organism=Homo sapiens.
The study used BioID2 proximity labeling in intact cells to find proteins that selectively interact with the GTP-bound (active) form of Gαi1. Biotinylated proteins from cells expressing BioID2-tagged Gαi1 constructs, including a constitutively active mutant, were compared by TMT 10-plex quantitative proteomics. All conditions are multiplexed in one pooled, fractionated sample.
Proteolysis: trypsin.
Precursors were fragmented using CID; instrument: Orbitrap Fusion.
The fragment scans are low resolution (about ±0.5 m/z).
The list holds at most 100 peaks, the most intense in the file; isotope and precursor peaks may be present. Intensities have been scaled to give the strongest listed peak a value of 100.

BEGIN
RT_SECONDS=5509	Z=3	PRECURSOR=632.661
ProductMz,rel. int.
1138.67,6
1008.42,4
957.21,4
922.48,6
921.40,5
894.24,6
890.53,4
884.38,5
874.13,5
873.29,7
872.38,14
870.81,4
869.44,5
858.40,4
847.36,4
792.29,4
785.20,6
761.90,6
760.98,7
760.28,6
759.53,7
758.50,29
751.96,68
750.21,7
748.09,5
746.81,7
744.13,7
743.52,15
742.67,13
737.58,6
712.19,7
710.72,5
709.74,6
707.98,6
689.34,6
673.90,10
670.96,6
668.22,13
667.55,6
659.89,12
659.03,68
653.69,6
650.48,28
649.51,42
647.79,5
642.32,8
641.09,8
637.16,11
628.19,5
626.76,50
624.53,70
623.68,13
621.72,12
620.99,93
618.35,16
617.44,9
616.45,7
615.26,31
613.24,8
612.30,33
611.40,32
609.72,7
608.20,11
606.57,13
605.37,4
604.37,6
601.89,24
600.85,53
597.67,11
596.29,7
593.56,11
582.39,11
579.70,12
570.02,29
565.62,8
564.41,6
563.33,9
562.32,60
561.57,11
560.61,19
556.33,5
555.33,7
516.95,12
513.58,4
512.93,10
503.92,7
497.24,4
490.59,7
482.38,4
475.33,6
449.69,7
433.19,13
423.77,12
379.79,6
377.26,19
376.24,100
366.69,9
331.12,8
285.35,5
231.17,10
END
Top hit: [TMT6plex]-EVNSVNC[Carbamidomethyl]NTSWK[TMT6plex]
Est. probability: 0.99
Explained intensity: 44%
Cleavages seen: 6 of 11
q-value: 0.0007
Neutral mass: 1894.961 Da
Peak annotations: y1 (376.24); b9++ (624.53); b10-H2O++ or b4 (659.03); b11-H2O++ (751.96); y2 (562.32); prec-H2O+++ (626.76); y3 (649.51); b9-H2O++ (615.26); b5 (758.50); y7++ (570.02); y1 iso1 (377.26); b6 (872.38); b10++ (668.22); b7++ (516.95); y6++ (512.93); y2 iso1 (563.33); b4-NH3 (642.32); b5 iso1 (759.53); b6 iso1 (873.29)